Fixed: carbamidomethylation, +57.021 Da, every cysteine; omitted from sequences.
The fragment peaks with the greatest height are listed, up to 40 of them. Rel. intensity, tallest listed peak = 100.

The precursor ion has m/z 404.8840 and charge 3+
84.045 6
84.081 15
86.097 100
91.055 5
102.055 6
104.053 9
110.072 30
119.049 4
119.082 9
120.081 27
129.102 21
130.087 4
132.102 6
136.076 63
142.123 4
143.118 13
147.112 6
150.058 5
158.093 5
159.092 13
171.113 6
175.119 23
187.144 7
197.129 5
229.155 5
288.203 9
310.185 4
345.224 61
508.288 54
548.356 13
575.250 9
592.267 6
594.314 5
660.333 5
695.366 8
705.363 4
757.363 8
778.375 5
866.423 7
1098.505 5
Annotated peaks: 175.12 y1; 288.20 y2; 345.22 y3; 508.29 y4; 592.27 b5; 705.36 b6; 158.09 y1-NH3; 575.25 b5-NH3; 143.12 GI-CO internal; 171.11 GI internal; 84.08 imm K-NH3; 86.10 imm L/I; 120.08 imm F; 136.08 imm Y
Peptide matches:
- SKFDNLYGIR, 0.98
Mods: none
Precursor error: +0.2 ppm
Intensity explained: 66%
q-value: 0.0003
Protein: Adenosylhomocysteinase (NEMVEDRAFT_v1g234207, A7RME1)
Location: 190-199
Organism: Nematostella vectensis
Measured neutral mass: 1211.630 Da

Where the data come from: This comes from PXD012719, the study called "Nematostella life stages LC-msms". The sample was obtained from Nematostella vectensis. Protease for the digest: trypsin. The data come from Q Exactive. These are deconvoluted peaks, so an ion of higher charge, the precursor included, can appear at its 1+ m/z.